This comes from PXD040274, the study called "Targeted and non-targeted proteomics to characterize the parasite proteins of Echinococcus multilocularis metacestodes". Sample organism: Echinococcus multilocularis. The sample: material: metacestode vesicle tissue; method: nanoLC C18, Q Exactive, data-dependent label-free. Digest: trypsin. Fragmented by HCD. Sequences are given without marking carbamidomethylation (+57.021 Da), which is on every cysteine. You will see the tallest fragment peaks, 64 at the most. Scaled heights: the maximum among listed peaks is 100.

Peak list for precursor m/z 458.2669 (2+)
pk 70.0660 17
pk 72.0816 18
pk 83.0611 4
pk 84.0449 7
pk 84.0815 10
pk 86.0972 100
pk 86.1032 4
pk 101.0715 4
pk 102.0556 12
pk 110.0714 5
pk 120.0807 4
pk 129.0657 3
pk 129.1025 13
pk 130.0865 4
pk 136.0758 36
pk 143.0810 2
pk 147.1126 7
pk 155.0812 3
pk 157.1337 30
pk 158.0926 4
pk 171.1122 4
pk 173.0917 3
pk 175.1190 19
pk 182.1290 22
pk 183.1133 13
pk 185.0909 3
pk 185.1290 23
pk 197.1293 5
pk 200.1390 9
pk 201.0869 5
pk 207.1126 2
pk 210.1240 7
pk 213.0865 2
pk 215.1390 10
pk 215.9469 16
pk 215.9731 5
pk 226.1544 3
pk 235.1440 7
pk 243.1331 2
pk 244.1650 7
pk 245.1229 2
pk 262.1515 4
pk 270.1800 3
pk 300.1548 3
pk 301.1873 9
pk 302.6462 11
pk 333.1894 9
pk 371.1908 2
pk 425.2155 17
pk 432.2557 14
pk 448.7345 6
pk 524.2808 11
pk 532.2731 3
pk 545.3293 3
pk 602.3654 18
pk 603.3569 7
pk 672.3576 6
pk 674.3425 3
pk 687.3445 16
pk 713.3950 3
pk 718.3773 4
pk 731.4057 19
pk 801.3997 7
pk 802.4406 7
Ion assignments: y1 +R at 175.1190, y2 +S at 262.1515, y3 +A at 333.1894, y4 +V at 432.2557, y6 +GI at 602.3654, y7 +E at 731.4057, y8 +A at 802.4406, b2 +LA at 185.1290, b4 +EG at 371.1908, y1-NH3 at 158.0926, y2-NH3 at 245.1229, y7-H2O at 713.3950, a2 at 157.1337, internal GI at 171.1122, internal AE-CO at 173.0917, internal AE at 201.0869, internal GIV at 270.1800, internal EGI at 300.1548, Imm-V at 72.0816, Imm-E-H2O at 84.0449, Imm-L/I at 86.0972, Imm-E at 102.0556
Likeliest peptide: LAEGIVASR
Confidence in the match: very strong
Alternative assignments: none in contention
Calculated monoisotopic mass: 914.5185 Da
Precursor error: +0.8 ppm
Explained intensity: 48%
Cleavages seen: 8 of 8
Organism: Echinococcus multilocularis